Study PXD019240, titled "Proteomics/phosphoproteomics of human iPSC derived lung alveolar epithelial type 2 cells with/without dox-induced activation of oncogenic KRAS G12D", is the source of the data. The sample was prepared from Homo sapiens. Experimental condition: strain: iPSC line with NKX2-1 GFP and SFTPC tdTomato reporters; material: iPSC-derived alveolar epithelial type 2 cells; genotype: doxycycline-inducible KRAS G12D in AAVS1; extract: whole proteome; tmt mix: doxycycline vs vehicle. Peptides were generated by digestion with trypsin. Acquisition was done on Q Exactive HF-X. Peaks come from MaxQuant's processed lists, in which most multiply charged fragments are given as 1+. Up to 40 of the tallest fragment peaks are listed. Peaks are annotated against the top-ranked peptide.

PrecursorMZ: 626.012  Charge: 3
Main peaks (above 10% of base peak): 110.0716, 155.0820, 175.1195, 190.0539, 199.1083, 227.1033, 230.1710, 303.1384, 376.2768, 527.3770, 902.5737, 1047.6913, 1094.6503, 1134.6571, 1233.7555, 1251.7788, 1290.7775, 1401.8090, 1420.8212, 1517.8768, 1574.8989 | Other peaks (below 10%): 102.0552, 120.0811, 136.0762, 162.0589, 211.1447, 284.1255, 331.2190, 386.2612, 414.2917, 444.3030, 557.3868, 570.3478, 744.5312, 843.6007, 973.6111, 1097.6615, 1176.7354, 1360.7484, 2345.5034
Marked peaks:
y1	175.1195
y4	744.5312
y5	843.6007
y7	1047.6913
y8	1176.7354
y9	1233.7555
y10	1290.7775
b1	190.0539
b2	303.1384
y11-H2O	1401.8090
a1	162.0589
int. GP	155.0820
int. PE-CO	199.1083
int. PE	227.1033
int. GPE	284.1255
imm. E	102.0552
imm. F	120.0811
tag ion	230.1710
Proposed peptide: (ac)-M(ox)LGPEGGEGFVVK(tmt)LR 0.99
Formula: C81[13C]4H139N20[15N]O24S
Calculated monoisotopic mass: 1875.0127 Da
Share of listed intensity explained: 60%
Bonds covered: 9 of 14
Protein's organism: Homo sapiens
Stretches of unproven order: G3-E5, G9-F10, V12-L14